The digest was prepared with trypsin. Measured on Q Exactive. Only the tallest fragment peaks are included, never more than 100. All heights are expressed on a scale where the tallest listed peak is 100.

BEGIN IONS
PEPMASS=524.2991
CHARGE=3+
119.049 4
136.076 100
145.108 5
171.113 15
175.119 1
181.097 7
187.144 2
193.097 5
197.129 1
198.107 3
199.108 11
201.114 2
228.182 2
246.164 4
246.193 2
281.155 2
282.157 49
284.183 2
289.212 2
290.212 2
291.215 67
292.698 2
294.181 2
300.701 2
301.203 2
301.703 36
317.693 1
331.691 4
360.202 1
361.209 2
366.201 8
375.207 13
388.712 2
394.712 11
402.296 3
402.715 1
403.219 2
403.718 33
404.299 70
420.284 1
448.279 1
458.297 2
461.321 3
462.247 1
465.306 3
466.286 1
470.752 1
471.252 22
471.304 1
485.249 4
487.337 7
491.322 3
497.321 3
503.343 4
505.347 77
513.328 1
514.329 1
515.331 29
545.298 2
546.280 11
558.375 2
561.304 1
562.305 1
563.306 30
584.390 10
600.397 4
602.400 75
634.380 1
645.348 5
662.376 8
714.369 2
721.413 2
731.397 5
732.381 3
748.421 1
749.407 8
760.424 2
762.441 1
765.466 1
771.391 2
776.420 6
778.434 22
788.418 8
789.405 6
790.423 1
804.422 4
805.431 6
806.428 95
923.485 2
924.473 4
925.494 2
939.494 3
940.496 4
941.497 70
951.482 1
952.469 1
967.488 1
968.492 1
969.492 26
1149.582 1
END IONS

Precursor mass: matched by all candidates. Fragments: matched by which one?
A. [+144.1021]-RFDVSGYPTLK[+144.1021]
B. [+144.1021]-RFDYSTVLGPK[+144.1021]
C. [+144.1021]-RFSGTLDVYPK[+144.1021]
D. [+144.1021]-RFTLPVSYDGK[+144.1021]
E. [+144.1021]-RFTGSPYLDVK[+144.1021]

A = [+144.1021]-RFDVSGYPTLK[+144.1021]. b and y ions that find a matching peak: 18 for A, 6 for B, 3 for C, 3 for D and 4 for E.

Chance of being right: 0.99
Peak labels: 136.076 imm. Y, 806.428 b_6, 505.347 y_3, 602.400 y_4, 404.299 y_2, 941.497 a_7, 291.215 y_1, 282.157 b_3(2+), 301.703 y_4(2+), 403.718 b_6(2+), 563.306 b_3, 969.492 b_7, 778.434 a_6, 171.113 int(PT-CO), 375.207 b_5(2+), 394.712 b_6-H2O(2+), 546.280 b_3-NH3, 199.108 int(PT), 584.390 y_4-H2O, 662.376 b_4, 788.418 b_6-H2O, 366.201 b_5-H2O(2+), 749.407 b_5, 487.337 y_3-H2O, 181.097 int(PT-H2O), 789.405 b_6-NH3, 645.348 b_4-NH3, 731.397 b_5-H2O, 145.108 intact tag, 331.691 b_4(2+), 485.249 b_7(2+), 732.381 b_5-NH3, 721.413 a_5, 292.698 y_4-H2O(2+), 545.298 b_3-H2O, 562.305 y_9(2+), 634.380 a_4, 448.279 b_2, 952.469 b_7-NH3, 1149.582 b_9-H2O, 951.482 b_7-H2O, 765.466 y_5, 420.284 a_2